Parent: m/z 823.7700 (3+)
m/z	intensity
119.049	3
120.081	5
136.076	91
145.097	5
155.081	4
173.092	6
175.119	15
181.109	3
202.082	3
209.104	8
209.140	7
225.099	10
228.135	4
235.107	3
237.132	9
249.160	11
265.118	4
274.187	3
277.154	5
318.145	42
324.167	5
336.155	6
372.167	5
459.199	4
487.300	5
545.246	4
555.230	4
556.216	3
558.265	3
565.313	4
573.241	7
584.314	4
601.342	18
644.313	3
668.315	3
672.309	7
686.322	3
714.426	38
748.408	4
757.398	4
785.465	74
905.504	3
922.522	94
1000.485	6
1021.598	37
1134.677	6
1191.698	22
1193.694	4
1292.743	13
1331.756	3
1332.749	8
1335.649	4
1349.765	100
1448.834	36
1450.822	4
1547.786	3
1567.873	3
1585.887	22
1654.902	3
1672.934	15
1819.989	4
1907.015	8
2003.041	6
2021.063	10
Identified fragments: 120.081 immonium F, 136.076 immonium Y, 145.097 a2, 155.081 b2-H2O, 173.092 b2, 175.119 y1, 181.109 int HA-CO, 202.082 int NS, 209.104 int HA, 225.099 int SH, 228.135 int LN, 235.107 int SF, 249.160 int YL-CO, 265.118 int TY, 274.187 y2, 277.154 int YL, 318.145 b3-H2O, 324.167 int SHV, 336.155 b3, 372.167 int FSH, 459.199 int SFSH, 487.300 y4, 584.314 y5-NH3, 601.342 y5, 668.315 b13(2+), 714.426 y6, 785.465 y7, 905.504 y8-NH3, 922.522 y8, 1021.598 y9, 1134.677 y10, 1191.698 y11, 1292.743 y12, 1331.756 y13-H2O, 1332.749 y13-NH3, 1335.649 b13, 1349.765 y13, 1448.834 y14, 1547.786 b15, 1567.873 y15-H2O, 1585.887 y15, 1654.902 y16-H2O, 1672.934 y16, 1819.989 y17, 1907.015 y18, 2003.041 y19-H2O, 2021.063 y19
Peptide: ATYLNSFSHVGTGIVHAINNVVR
How sure: 99%
Modifications: none | Chemical formula: C110H173N33O32 | Theoretical neutral mass: 2468.2924 Da | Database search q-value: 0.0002 | Protein: Collagen alpha-2(VI) chain (Col6a2, Q02788) | Location: 923-945 | Protein's organism: Mus musculus | Neutral mass: 2468.288 Da | Order not shown by the fragments: A1-T2, N20-V21

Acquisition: The sample under study is from Mus musculus. The study asks whether intra-articular senolytic treatment (UBX0101, a p53/MDM2 interaction inhibitor) changes oxidative post-translational modifications (advanced glycation and lipoxidation end products) and protein abundance in knee joint cartilage of young and aged mice with surgically induced osteoarthritis. Young (10 week) and aged (19 month) male mice received anterior cruciate ligament transection and then vehicle or UBX0101 injections, and cartilage proteins were analysed by label-free proteomics. Experimental condition: strain: C57BL/6; material: knee joint cartilage; health: osteoarthritis (anterior cruciate ligament transection). Proteins were proteolysed with trypsin. Instrument used: Q Exactive HF.